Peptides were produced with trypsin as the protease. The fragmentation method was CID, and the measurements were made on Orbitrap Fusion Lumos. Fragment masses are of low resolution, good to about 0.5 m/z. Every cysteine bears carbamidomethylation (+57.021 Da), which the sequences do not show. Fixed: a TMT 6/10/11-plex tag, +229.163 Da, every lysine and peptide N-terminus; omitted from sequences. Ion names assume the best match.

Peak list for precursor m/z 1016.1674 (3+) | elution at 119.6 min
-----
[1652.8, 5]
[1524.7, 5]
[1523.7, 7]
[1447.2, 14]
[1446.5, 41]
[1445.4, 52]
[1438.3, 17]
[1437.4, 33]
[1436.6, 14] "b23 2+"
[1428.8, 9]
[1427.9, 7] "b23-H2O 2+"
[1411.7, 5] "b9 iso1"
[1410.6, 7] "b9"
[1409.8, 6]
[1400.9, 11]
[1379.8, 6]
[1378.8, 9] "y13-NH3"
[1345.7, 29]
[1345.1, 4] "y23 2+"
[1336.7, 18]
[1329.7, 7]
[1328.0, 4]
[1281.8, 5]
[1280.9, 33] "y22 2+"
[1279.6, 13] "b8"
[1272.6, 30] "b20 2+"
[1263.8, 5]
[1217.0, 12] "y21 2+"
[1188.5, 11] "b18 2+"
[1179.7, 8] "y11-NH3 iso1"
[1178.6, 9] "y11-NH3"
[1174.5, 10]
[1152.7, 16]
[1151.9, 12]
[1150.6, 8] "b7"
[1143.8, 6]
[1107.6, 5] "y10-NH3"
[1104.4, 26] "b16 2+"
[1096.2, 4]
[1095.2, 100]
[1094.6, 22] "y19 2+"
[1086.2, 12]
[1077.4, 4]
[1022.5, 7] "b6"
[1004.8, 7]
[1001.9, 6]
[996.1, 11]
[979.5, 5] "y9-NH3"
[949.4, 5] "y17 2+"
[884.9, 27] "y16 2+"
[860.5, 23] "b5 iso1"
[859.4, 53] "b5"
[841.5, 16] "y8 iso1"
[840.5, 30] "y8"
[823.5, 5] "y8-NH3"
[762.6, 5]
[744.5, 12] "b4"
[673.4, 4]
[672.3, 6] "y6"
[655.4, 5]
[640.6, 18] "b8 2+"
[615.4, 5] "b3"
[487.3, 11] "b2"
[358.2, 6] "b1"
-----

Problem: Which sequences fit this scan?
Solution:
1) QEQEDYQEMLQSLAQRPAPANTNR (secure, 99%)

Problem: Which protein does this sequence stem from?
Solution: Regulator of nonsense transcripts 2 (UPF2, Q9HAU5), residues 1223 to 1246.

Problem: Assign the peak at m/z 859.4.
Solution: The annotation at m/z 859.4 is b5, which stands for the first 5 residues (QEQED), charge 1+.

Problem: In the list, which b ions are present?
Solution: b1, b2, b3, b4, b5, b6, b7, b8, b9, b16, b18, b20 and b23.